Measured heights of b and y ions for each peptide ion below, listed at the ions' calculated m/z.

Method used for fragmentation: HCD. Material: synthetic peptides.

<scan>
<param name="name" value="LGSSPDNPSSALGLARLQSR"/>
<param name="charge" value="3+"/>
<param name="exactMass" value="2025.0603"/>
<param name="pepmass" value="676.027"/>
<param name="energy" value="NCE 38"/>
<mzs>171.113 175.119 258.145 262.151 345.177 390.210 450.772 503.294 507.314 542.833 586.349 629.865 678.391 735.413 792.926 841.453 884.969 928.485 956.995</mzs>
<intensities>18 10 7 2 2 3 4 3 4 6 11 14 100 69 24 68 8 8 18</intensities>
<ann>"b2" "y1" "b3" "y2" "b4" "y3" "y8 2+" "y4" "y9 2+" "y10 2+" "y11 2+" "y12 2+" "y13 2+" "y14 2+" "y15 2+" "y16 2+" "y17 2+" "y18 2+" "y19 2+"</ann>
</scan>

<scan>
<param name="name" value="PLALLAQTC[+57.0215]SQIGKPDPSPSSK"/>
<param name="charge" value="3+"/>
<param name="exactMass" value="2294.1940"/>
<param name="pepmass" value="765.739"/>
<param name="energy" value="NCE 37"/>
<mzs>147.113 211.144 234.145 282.181 321.177 395.265 418.230 505.262 508.349 579.386 602.314 664.346 707.445 717.341 744.362 794.885 814.394 894.433 942.489 950.975 999.511 1043.036 1112.595 1327.685 1487.716 1588.764</mzs>
<intensities>7 67 13 100 6 35 56 9 10 6 94 1 4 3 2 2 41 4 7 2 25 1 10 6 6 4</intensities>
<ann>"y1" "b2" "y2" "b3" "y3" "b4" "y4" "y5" "b5" "b6" "y6" "y13 2+" "b7" "y7" "y14 2+" "y15 2+" "y8" "y17 2+" "y9" "y18 2+" "y10" "y20 2+" "y11" "y13" "y14" "y15"</ann>
</scan>

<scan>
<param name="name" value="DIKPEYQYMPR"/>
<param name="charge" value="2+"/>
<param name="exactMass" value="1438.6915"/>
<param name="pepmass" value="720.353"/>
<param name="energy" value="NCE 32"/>
<mzs>175.119 229.118 272.172 357.213 403.212 454.266 542.250 566.276 606.298 662.840 694.334 857.397 986.440 1037.494 1083.493 1211.588</mzs>
<intensities>1 1 4 1 2 1 10 3 16 1 3 10 6 1 100 4</intensities>
<ann>"y1" "b2" "y2" "b3" "y3" "b4" "y8 2+" "y4" "y9 2+" "y10 2+" "y5" "y6" "y7" "b8" "y8" "y9"</ann>
</scan>

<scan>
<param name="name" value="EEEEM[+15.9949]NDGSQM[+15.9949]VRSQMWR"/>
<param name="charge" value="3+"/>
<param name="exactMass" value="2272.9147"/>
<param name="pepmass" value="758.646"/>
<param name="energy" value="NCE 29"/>
<mzs>175.119 259.092 555.271 691.327 748.840 805.862 879.379 943.901 1008.422</mzs>
<intensities>20 29 22 100 75 95 44 20 34</intensities>
<ann>"y1" "b2" "y8 2+" "y11 2+" "y12 2+" "y13 2+" "y14 2+" "y15 2+" "y16 2+"</ann>
</scan>

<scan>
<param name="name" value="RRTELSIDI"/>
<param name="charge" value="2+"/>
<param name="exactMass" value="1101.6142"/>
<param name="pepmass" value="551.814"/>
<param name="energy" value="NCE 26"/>
<mzs>132.102 247.129 272.154 328.696 372.212 428.754 486.267 543.300</mzs>
<intensities>3 4 2 1 3 5 100 9</intensities>
<ann>"y1" "y2" "b4 2+" "b5 2+" "b6 2+" "b7 2+" "b8 2+" "b4"</ann>
</scan>

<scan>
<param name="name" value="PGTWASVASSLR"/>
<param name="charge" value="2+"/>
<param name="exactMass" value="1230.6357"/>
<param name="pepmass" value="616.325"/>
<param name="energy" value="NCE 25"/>
<mzs>155.081 175.119 256.129 375.235 442.208 462.267 488.764 513.246 533.304 539.288 600.278 632.373 699.346 719.405 770.383 790.442 857.415 976.521 1057.531 1077.569 1134.590</mzs>
<intensities>13 6 36 6 21 19 2 32 44 8 11 25 8 100 6 82 2 42 1 20 21</intensities>
<ann>"b2" "y1" "b3" "y3" "b4" "y4" "y9 2+" "b5" "y5" "y10 2+" "b6" "y6" "b7" "y7" "b8" "y8" "b9" "y9" "b11" "y10" "y11"</ann>
</scan>

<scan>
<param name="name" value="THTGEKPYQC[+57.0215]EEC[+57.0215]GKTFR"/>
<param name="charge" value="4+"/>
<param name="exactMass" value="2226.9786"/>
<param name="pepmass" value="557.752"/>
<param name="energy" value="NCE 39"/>
<mzs>175.119 239.114 304.679 322.187 340.162 376.190 384.695 423.235 449.216 513.737 525.562 526.226 551.330 568.261 593.753 608.352 611.275 657.782 663.965 685.296 739.314 751.373 768.382 787.840 897.425 1026.467 1186.498 1314.557 1477.620</mzs>
<intensities>28 100 2 15 13 4 14 54 4 4 3 8 11 5 15 46 3 9 3 4 9 5 34 23 24 19 19 6 3</intensities>
<ann>"y1" "b2" "y5 2+" "y2" "b3" "b7 2+" "y6 2+" "y3" "y7 2+" "y8 2+" "y12 3+" "b5" "y4" "y13 3+" "y9 2+" "y5" "y14 3+" "y10 2+" "y16 3+" "b17 3+" "y11 2+" "b7" "y6" "y12 2+" "y7" "y8" "y9" "y10" "y11"</ann>
</scan>

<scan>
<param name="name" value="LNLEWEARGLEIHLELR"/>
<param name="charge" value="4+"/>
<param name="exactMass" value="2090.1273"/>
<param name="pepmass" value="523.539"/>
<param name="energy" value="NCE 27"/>
<mzs>175.119 228.134 288.203 334.198 341.218 390.740 412.579 417.246 436.258 455.261 470.261 479.272 521.276 530.330 535.275 540.314 541.298 584.313 618.365 622.007 653.883 656.338 656.340 660.022 667.389 718.404 780.473 811.444 875.965 909.515 932.507 1079.621 1311.669</mzs>
<intensities>1 35 6 7 4 10 1 3 6 1 1 6 1 9 1 1 61 38 1 100 4 1 1 51 5 5 1 17 11 1 1 1 1</intensities>
<ann>"y1" "b2" "y2" "y5 2+" "b3" "y6 2+" "y10 3+" "y3" "y11 3+" "y7 2+" "b4" "y12 3+" "b13 3+" "y4" "b9 2+" "y9 2+" "y13 3+" "y14 3+" "y10 2+" "y15 3+" "y11 2+" "b11 2+" "b5" "y16 3+" "y5" "y12 2+" "y6" "y13 2+" "y14 2+" "y7" "y15 2+" "y9" "b11"</ann>
</scan>

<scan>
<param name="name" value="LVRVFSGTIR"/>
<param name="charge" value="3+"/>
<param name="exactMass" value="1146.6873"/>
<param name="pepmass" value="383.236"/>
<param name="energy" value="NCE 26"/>
<mzs>144.605 175.119 185.134 195.129 213.160 223.640 234.668 267.156 288.203 308.202 340.690 351.719 369.261 380.229 389.251 430.753 446.272 468.275 468.329 487.295 517.809 533.304 615.398 680.373 702.430 759.451 779.441 860.499</mzs>
<intensities>1 15 4 5 6 2 5 5 19 5 1 3 11 1 16 1 43 64 7 1 100 38 10 3 2 2 1 1</intensities>
<ann>"y2 2+" "y1" "b3 2+" "y3 2+" "b2" "y4 2+" "b4 2+" "y5 2+" "y2" "b5 2+" "y6 2+" "b6 2+" "b3" "b7 2+" "y3" "b8 2+" "y4" "y8 2+" "b4" "b9 2+" "y9 2+" "y5" "b5" "y6" "b6" "b7" "y7" "b8"</ann>
</scan>